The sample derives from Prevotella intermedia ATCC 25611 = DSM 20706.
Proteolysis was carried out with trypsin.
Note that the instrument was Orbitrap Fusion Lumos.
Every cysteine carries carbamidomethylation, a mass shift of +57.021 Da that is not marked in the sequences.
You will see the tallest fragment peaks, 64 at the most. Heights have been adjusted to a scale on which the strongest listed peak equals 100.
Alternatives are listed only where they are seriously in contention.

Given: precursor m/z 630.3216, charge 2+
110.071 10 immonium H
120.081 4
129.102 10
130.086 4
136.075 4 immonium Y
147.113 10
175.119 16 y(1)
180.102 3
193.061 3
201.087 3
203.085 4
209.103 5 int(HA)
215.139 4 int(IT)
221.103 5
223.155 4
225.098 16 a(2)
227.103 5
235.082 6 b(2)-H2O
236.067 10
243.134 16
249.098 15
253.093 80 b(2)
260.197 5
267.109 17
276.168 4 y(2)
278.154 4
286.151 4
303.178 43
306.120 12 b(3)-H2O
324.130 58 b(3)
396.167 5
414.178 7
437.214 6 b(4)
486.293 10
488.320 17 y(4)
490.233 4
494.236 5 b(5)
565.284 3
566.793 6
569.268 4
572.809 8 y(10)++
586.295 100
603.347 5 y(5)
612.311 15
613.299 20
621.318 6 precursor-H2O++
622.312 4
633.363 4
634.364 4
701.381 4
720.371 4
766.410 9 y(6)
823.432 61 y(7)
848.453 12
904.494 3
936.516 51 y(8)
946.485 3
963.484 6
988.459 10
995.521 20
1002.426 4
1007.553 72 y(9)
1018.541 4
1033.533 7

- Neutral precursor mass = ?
  Mass (neutral) 1258.629 Da, computed as (m/z − 1.00728) × 2.

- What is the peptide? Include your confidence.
  DHALGYDVITR
Confidence in the match: very high
Other possibilities: -

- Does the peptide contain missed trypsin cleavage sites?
  Missed sites: 0.